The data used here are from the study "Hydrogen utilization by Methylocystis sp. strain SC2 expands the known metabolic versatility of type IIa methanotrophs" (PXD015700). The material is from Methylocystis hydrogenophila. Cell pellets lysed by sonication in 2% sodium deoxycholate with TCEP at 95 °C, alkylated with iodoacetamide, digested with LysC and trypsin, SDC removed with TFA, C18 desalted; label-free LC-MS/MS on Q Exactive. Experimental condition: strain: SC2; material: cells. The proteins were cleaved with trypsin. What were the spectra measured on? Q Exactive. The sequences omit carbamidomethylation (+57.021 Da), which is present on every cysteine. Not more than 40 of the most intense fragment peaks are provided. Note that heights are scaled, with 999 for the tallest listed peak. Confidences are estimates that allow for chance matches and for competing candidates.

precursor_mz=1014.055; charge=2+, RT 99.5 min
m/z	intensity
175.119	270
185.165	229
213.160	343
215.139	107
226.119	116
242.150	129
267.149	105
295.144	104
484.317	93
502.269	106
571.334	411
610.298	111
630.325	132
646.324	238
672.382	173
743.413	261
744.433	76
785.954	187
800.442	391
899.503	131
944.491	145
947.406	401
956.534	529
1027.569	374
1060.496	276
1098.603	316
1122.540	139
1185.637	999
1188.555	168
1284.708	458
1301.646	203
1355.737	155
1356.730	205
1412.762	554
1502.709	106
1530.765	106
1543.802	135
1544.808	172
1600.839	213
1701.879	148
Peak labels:
175.119  y1
185.165  a2
213.160  b2
215.139  internal-IT
484.317  b5
571.334  y4
672.382  b7
743.413  b8
800.442  y7
899.503  y8
956.534  y9
1027.569  y10
1098.603  y11
1185.637  y12
1284.708  b15
1355.737  b16
1356.730  b16 M+1
1412.762  y15
1543.802  y16
1544.808  y16 M+1
1600.839  y17
1701.879  y18
Possible sequences:
1) IVITGMGAVSAAGVGATPLWR (prob. 0.99)
Mods: none
Matched intensity: 70%
Cleavages seen: 17 of 20
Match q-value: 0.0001
Measured neutral mass: 2026.095 Da